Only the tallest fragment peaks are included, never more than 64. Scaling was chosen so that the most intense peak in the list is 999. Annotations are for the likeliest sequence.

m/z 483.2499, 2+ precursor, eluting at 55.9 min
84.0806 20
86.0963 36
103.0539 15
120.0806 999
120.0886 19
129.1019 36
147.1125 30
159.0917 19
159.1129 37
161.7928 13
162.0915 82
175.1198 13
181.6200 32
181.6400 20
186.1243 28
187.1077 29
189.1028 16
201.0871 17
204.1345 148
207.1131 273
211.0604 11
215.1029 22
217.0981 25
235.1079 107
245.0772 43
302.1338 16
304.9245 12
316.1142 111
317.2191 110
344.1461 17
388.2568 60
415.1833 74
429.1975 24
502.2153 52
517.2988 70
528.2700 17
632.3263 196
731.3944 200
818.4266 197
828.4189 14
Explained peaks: immonium K-NH3 84.0806; immonium L/I 86.0963; immonium F 120.0806; y(1)-H2O 129.1019; y(1) 147.1125; y(2)-H2O 186.1243; y(2)-NH3 187.1077; internal-EA 201.0871; y(2) 204.1345; a(2) 207.1131; internal-VD 215.1029; b(2)-H2O 217.0981; b(2) 235.1079; internal-DE 245.0772; internal-SVD 302.1338; internal-DEA 316.1142; y(3) 317.2191; internal-VDE 344.1461; y(4) 388.2568; internal-VDEA 415.1833; internal-DEAI 429.1975; y(5) 517.2988; y(6) 632.3263; y(7) 731.3944; y(8) 818.4266
Call: FSVDEAIGK - 99%
Mods: none; Chemical formula: C43H68N10O15; Calculated mass: 964.4866 Da; Error: -1.4 ppm; Intensity explained: 89%; Bond coverage: 8 of 8; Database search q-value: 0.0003; Observed mass: 964.485 Da; Stretches of unproven order: none

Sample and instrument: Origin (species): Arabidopsis thaliana. Experimental condition: genotype: DCS3 overexpression (HA tag); treatment: immunoprecipitation bait DCS3 (HA tag). Proteins were proteolysed with trypsin. The spectra come from Orbitrap Fusion, and fragmentation was by HCD.